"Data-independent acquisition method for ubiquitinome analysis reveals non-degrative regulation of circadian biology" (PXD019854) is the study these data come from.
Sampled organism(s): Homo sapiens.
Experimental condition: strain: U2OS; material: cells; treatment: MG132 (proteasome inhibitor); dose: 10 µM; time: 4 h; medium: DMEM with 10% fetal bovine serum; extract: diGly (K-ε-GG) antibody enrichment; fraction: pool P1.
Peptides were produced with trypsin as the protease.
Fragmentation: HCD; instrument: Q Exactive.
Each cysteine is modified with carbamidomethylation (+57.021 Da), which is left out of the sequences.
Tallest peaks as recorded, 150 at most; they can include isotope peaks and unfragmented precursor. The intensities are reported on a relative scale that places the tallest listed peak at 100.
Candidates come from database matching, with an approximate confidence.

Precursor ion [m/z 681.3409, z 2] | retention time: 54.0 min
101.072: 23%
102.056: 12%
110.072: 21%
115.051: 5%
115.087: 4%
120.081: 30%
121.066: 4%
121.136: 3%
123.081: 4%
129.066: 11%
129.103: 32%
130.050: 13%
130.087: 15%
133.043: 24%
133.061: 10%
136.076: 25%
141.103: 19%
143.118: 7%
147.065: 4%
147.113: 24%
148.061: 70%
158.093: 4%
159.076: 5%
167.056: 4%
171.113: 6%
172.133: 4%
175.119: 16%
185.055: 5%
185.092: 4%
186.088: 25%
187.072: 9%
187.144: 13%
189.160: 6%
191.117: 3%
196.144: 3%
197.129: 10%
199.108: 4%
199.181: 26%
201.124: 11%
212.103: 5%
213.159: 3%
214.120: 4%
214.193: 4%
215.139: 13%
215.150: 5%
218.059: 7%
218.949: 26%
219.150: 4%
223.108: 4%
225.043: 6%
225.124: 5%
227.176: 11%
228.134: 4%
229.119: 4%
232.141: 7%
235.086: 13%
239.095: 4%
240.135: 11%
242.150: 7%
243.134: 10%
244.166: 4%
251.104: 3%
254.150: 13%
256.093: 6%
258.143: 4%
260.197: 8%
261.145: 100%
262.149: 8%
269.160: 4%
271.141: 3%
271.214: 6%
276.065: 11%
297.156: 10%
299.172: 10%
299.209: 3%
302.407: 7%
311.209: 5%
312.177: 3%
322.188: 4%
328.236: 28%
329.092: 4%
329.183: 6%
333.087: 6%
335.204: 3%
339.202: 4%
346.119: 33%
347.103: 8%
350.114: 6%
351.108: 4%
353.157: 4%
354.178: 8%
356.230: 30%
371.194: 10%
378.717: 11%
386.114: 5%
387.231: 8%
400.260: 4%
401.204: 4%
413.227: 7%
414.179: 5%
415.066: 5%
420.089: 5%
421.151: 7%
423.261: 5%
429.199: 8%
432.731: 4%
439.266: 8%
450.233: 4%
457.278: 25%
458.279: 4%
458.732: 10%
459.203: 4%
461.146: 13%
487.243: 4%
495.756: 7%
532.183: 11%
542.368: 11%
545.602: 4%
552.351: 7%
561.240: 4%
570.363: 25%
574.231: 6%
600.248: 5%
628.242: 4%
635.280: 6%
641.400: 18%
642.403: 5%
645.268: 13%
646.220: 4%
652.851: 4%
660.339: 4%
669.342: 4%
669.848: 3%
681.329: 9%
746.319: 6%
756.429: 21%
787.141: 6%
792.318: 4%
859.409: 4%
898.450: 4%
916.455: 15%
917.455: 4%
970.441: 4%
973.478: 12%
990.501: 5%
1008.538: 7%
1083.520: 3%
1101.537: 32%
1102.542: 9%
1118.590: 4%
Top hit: K(+114.04)ITIADCGQLE
P(correct): 99%
Other contenders: none close
PTMs: a diglycine remnant of ubiquitin on K1 | Formula: C56H96N16O21S | Calculated mass: 1360.6657 Da | Precursor mass error: +1.2 ppm | Intensity explained: 44% | Bond coverage: 9 of 10 | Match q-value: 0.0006 | Source protein: Peptidyl-prolyl cis-trans isomerase A (PPIA, P62937) | Protein positions: 155-165 | Organism: Homo sapiens | Neutral mass: 1360.667 Da | Residues the ladder does not order: K1-I2
Peak assignments: 148.061 y1, 261.145 y2, 792.318 y7, 356.230 b2, 457.278 b3, 570.363 b4, 641.400 b5, 756.429 b6, 378.717 b6++, 916.455 b7, 458.732 b7++, 973.478 b8, 487.243 b8++, 1101.537 b9, 130.050 y1-H2O, 243.134 y2-H2O, 371.194 y3-H2O, 429.199 y4-NH3, 339.202 b2-NH3, 439.266 b3-H2O, 552.351 b4-H2O, 898.450 b7-H2O, 1083.520 b9-H2O, 215.150 a1, 328.236 a2, 542.368 a4, 299.172 internal GQL, 333.087 internal DCG, 346.119 internal CGQ, 347.103 internal ADC, 401.204 internal TIAD, 459.203 internal CGQL, 461.146 internal DCGQ, 101.072 Q immonium, 102.056 E immonium, 133.043 C(cam) immonium, 262.149 y2 isotope, 458.279 b3 isotope, 642.403 b5 isotope, 917.455 b7 isotope, 1102.542 b9 isotope